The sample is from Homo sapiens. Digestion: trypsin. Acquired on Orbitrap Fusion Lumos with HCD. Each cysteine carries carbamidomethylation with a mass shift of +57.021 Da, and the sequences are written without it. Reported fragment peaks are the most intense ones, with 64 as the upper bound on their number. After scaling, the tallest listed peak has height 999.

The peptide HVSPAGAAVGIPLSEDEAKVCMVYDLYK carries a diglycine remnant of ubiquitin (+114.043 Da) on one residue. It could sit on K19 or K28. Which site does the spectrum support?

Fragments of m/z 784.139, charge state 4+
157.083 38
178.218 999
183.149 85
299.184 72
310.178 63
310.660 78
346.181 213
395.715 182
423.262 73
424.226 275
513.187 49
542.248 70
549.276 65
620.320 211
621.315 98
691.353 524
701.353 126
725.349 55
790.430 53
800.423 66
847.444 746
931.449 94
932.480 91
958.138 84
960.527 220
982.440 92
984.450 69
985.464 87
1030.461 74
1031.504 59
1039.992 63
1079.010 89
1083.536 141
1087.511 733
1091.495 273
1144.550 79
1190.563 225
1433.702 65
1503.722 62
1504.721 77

The signal assigned to y5 at 701.353, y8 at 1091.495 and y9 at 1190.563 is compatible with K19 and not with K28. Localized to K19: HVSPAGAAVGIPLSEDEAK[+114.0429]VCMVYDLYK.

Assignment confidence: very strong
Peak assignments: 310.178 y2 | 423.262 y3 | 701.353 y5 | 800.423 y6 | 931.449 y7 | 1091.495 y8 | 1190.563 y9 | 1503.722 y11 | 982.440 y15++ | 1087.511 y17++ | 725.349 y17+++ | 549.276 b6 | 620.320 b7 | 310.660 b7++ | 691.353 b8 | 346.181 b8++ | 790.430 b9 | 395.715 b9++ | 847.444 b10 | 424.226 b10++ | 960.527 b11 | 1030.461 y16-NH3++ | 1079.010 y17-NH3++ | 542.248 int PLSED | 1504.721 y11 iso1